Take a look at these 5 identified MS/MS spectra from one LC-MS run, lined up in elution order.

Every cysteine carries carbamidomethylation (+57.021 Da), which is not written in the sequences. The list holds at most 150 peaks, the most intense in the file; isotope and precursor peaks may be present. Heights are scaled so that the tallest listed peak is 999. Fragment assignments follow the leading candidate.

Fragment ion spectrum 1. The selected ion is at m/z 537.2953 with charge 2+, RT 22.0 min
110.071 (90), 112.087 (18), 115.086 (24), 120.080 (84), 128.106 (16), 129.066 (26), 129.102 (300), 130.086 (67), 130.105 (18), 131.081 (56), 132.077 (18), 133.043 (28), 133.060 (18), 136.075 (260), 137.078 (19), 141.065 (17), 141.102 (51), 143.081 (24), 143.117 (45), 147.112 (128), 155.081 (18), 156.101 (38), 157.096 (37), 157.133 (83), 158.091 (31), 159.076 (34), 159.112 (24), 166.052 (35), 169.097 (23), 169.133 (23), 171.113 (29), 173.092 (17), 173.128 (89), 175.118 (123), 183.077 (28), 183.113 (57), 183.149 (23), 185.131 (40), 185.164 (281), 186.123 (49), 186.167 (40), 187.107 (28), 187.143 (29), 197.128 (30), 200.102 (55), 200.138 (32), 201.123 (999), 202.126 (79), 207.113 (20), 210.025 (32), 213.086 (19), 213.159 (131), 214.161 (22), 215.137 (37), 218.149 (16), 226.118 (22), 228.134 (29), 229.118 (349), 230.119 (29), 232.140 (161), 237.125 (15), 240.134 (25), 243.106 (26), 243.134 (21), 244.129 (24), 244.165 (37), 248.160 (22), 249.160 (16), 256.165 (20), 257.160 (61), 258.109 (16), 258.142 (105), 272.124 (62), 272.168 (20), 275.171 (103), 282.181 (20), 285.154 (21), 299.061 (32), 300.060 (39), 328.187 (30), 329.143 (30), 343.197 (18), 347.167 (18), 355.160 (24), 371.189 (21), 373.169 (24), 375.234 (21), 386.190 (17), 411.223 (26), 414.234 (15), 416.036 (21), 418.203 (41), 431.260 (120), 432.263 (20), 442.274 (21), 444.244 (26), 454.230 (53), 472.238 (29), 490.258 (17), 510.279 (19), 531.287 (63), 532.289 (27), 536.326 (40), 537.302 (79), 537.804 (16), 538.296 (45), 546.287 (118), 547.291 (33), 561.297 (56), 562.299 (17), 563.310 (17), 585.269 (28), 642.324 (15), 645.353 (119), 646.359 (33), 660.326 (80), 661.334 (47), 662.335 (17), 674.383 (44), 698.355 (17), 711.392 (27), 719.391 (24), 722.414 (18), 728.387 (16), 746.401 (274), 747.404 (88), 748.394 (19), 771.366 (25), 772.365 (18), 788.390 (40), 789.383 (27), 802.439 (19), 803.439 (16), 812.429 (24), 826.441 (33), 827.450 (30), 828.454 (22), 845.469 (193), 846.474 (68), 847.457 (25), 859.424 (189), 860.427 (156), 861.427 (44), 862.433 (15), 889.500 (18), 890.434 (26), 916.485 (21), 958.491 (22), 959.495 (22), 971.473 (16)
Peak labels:
mz,ion
112.087,R-NH3 immonium
158.091,y(1)-NH3
175.118,y(1)
185.164,a(2)
186.167,a(2) iso1
213.159,b(2)
214.161,b(2) iso1
232.140,y(2)
347.167,y(3)
418.203,y(4)
531.287,y(5)
532.289,y(5) iso1
642.324,y(6)-H2O
660.326,y(6)
661.334,y(6) iso1
662.335,y(6) iso2
771.366,y(7)-NH3
772.365,y(7)-NH3 iso1
788.390,y(7)
859.424,y(8)
860.427,y(8) iso1
861.427,y(8) iso2
862.433,y(8) iso3
958.491,y(9)
959.495,y(9) iso1
ID: LVAQELADGR selected as M+2
ID confidence: secure
Order not fixed by the main ion series: none

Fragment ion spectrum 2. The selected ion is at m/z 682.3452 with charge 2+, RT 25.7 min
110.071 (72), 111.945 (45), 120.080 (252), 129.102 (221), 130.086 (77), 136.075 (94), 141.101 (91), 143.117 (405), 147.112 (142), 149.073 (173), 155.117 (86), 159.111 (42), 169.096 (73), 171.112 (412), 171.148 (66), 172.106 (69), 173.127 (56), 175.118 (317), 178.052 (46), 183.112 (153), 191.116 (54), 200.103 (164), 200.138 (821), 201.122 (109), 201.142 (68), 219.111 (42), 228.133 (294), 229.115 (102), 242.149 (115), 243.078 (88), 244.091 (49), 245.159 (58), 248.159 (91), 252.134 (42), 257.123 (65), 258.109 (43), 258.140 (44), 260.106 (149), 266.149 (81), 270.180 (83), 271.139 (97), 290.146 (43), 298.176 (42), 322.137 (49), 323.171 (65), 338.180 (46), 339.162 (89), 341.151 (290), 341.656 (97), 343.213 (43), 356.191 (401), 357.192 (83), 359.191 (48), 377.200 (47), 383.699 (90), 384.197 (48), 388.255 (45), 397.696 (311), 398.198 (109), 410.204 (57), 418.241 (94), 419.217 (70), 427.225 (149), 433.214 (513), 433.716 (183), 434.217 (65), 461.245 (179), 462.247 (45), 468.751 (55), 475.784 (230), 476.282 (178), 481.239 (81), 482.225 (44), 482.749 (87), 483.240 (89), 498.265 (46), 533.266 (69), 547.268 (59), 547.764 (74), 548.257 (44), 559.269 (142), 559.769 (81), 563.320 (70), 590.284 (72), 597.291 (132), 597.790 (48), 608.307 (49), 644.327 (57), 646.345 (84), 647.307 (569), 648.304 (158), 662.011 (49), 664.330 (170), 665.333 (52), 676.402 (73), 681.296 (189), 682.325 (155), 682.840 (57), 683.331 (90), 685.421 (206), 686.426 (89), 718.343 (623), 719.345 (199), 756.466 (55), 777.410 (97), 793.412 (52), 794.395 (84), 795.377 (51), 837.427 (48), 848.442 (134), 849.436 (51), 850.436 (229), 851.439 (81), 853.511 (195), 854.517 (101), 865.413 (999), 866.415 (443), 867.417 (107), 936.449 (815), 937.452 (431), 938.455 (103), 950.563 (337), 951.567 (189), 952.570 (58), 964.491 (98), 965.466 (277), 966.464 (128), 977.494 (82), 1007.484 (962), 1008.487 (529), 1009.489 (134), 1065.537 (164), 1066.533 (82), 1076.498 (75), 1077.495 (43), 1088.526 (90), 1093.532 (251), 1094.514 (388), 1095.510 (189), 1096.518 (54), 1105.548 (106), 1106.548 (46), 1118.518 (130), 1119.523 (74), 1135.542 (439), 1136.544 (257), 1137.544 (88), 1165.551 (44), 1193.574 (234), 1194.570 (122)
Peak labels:
mz,ion
120.080,F immonium
172.106,internal QA-CO
175.118,y(1)
191.116,internal AF-CO
200.103,internal QA
200.138,a(2)
201.142,a(2) iso1
219.111,internal AF
228.133,b(2)
242.149,internal LQ
258.109,internal AGE
271.139,internal QAA
290.146,internal AAF
338.180,b(3)-H2O
339.162,b(3)-NH3
356.191,b(3)
357.192,b(3) iso1
410.204,b(4)-NH3
427.225,b(4)
461.245,y(4)
462.247,y(4) iso1
481.239,b(5)-NH3
498.265,b(5)
559.269,y(11)-H2O 2+
559.769,y(11)-H2O 2+ iso1
590.284,y(5)
647.307,y(6)
718.343,y(7)
719.345,y(7) iso1
865.413,y(8)
866.415,y(8) iso1
867.417,y(8) iso2
936.449,y(9)
937.452,y(9) iso1
938.455,y(9) iso2
1007.484,y(10)
1008.487,y(10) iso1
1009.489,y(10) iso2
1118.518,y(11)-NH3
1119.523,y(11)-NH3 iso1
1135.542,y(11)
1136.544,y(11) iso1
1137.544,y(11) iso2
ID: NLQAAFAGESQAR selected as M+1
ID confidence: secure
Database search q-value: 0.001
Order not fixed by the main ion series: N1-L2, S10-A12

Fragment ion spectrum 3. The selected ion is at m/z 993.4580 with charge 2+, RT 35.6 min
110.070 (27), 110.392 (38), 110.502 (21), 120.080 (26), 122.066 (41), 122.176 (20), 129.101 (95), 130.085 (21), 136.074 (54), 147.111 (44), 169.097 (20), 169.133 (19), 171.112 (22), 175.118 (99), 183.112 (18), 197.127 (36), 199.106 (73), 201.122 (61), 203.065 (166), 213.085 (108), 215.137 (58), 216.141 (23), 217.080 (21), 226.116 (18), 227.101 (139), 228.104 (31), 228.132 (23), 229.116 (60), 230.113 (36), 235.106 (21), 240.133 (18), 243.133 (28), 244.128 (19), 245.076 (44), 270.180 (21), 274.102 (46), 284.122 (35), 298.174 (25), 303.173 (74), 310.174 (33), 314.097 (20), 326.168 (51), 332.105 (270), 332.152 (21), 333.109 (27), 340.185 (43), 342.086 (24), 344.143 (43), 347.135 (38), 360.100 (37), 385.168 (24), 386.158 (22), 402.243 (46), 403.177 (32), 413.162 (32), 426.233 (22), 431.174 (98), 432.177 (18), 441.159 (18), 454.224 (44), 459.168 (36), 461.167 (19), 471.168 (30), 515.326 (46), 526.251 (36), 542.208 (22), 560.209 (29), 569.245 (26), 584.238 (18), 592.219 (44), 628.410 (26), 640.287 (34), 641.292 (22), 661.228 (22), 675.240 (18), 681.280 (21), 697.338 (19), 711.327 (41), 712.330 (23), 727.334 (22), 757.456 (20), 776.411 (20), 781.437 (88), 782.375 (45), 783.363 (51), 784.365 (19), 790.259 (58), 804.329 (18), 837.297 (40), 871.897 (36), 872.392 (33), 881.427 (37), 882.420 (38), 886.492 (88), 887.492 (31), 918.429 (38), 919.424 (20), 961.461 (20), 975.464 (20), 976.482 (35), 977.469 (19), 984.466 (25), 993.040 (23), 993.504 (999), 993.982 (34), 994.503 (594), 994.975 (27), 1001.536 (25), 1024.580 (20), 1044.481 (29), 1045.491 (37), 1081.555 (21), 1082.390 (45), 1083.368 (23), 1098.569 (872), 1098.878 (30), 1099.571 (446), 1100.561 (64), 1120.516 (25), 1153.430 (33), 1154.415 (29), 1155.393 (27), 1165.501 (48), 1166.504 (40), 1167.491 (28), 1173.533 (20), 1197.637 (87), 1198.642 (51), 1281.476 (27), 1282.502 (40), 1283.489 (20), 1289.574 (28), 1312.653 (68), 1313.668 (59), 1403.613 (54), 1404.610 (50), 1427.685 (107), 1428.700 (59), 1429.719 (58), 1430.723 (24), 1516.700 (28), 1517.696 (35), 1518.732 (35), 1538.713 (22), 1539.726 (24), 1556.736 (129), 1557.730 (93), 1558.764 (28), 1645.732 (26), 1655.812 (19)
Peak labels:
mz,ion
129.101,y(1)-H2O
130.085,y(1)-NH3
136.074,Y immonium
147.111,y(1)
215.137,a(2)
243.133,b(2)
310.174,y(2)
340.185,b(3)
526.251,y(4)
640.287,y(5)
641.292,y(5) iso1
697.338,b(6)
711.327,y(6)
712.330,y(6) iso1
782.375,y(7)
871.897,y(15) 2+
872.392,y(15) 2+ iso1
881.427,y(8)
1044.481,y(9)
1045.491,y(9) iso1
1173.533,y(10)
1403.613,y(12)
1404.610,y(12) iso1
1516.700,y(13)
1517.696,y(13) iso1
1645.732,y(14)
ID: ELPELN(deam)DEYVAANSEYK selected as M+1
ID confidence: probable
Order not fixed by the main ion series: E1-L2, S14-E15

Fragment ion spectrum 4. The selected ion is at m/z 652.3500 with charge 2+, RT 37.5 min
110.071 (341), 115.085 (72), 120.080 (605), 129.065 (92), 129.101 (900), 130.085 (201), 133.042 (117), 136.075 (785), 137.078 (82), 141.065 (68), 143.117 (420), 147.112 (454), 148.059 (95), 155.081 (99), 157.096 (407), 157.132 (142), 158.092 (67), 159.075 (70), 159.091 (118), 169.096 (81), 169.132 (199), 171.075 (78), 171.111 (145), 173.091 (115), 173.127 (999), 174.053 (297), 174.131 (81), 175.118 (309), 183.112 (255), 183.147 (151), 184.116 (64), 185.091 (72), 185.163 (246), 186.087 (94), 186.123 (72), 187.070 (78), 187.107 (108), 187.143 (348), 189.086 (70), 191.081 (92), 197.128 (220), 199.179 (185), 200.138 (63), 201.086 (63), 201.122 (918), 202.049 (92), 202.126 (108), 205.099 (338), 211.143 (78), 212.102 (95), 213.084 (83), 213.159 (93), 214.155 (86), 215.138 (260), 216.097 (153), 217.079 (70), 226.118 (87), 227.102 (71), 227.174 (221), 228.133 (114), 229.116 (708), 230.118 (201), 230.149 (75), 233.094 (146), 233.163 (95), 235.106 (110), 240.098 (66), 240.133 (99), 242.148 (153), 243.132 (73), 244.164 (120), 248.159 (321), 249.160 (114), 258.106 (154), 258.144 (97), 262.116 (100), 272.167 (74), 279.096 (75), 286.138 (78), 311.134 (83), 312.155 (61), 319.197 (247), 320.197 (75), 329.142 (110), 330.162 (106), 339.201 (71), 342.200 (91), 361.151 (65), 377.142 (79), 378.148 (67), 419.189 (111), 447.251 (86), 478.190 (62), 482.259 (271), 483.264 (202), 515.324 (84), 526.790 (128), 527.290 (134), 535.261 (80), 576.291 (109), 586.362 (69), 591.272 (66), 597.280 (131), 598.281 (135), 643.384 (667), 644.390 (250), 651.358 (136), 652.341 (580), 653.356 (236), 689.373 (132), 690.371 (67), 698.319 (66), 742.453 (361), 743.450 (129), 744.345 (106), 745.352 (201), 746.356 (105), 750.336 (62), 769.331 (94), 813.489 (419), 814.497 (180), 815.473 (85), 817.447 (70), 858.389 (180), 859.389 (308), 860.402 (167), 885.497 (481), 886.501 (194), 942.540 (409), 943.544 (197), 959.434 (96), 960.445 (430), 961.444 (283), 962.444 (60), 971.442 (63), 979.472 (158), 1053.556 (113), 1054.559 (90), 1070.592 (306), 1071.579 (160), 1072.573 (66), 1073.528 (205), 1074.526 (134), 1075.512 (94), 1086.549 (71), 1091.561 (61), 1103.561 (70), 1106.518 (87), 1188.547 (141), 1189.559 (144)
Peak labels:
mz,ion
158.092,y(1)-NH3
175.118,y(1)
205.099,a(2)
233.094,b(2)
361.151,b(3)
515.324,y(4)
526.790,y(10)-H2O 2+
527.290,y(10)-NH3 2+
586.362,y(5)
643.384,y(6)
644.390,y(6) iso1
742.453,y(7)
743.450,y(7) iso1
813.489,y(8)
814.497,y(8) iso1
1053.556,y(10)-NH3
1054.559,y(10)-NH3 iso1
1070.592,y(10)
ID: TMQEAVGALINR selected as M+1
ID confidence: secure
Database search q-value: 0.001
Order not fixed by the main ion series: T1-M2, L9-N11

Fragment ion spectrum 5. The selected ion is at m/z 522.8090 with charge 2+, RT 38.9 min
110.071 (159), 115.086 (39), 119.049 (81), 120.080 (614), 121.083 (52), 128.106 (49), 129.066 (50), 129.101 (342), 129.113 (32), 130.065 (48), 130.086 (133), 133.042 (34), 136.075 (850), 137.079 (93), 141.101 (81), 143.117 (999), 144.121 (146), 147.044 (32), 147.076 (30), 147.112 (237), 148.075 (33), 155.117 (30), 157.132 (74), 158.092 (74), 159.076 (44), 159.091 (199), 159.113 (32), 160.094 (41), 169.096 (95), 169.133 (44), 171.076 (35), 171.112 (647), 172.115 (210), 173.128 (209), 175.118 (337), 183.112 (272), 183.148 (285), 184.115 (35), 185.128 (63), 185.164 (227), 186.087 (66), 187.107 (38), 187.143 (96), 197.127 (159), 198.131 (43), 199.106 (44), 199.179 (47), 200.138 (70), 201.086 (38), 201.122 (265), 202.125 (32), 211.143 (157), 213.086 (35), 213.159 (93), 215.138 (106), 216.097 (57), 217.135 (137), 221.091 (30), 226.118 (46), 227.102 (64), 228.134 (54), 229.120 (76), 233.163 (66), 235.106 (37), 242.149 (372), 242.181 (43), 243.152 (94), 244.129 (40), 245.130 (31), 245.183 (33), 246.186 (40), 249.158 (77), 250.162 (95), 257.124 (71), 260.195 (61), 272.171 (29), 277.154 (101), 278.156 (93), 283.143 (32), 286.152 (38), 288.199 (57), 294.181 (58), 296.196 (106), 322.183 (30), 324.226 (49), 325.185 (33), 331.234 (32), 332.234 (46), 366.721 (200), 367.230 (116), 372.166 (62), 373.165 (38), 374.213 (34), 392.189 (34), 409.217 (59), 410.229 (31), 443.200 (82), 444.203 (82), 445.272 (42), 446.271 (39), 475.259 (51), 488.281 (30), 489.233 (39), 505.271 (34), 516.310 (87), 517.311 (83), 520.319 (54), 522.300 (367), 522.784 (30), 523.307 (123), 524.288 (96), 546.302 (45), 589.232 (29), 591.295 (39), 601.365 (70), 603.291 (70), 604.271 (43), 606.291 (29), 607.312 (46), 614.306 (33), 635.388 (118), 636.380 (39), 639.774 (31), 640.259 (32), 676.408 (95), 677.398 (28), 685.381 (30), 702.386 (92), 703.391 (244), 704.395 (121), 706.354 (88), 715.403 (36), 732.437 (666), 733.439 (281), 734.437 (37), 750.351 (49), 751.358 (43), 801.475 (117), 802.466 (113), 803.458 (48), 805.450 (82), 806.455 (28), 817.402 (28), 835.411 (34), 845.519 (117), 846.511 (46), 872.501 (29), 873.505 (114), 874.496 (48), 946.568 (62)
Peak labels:
mz,ion
129.101,y(1)-H2O
130.086,y(1)-NH3
143.117,a(2)
144.121,a(2) iso1
147.112,y(1)
159.091,W immonium
160.094,W immonium iso1
171.112,b(2)
172.115,b(2) iso1
242.149,b(3)
243.152,b(3) iso1
257.124,internal ANA
260.195,y(2)
331.234,y(3)
372.166,internal WAN
443.200,internal WANA
445.272,y(4)
516.310,y(5)
517.311,y(5) iso1
702.386,y(6)
703.391,y(6) iso1
704.395,y(6) iso2
872.501,y(8)
873.505,y(8) iso1
ID: GLAVWANAIK selected as M+2
ID confidence: secure
Order not fixed by the main ion series: G1-L2

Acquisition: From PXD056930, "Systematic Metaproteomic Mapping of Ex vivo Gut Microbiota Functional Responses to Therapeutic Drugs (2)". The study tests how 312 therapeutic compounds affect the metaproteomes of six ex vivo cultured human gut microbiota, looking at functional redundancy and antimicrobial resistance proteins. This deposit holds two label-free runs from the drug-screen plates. The sample: organism: human gut metagenome; material: feces (ex vivo cultured gut microbiota). Peptides were produced with trypsin as the protease. The mass spectrometer used was Orbitrap Exploris 480, with HCD as the fragmentation method.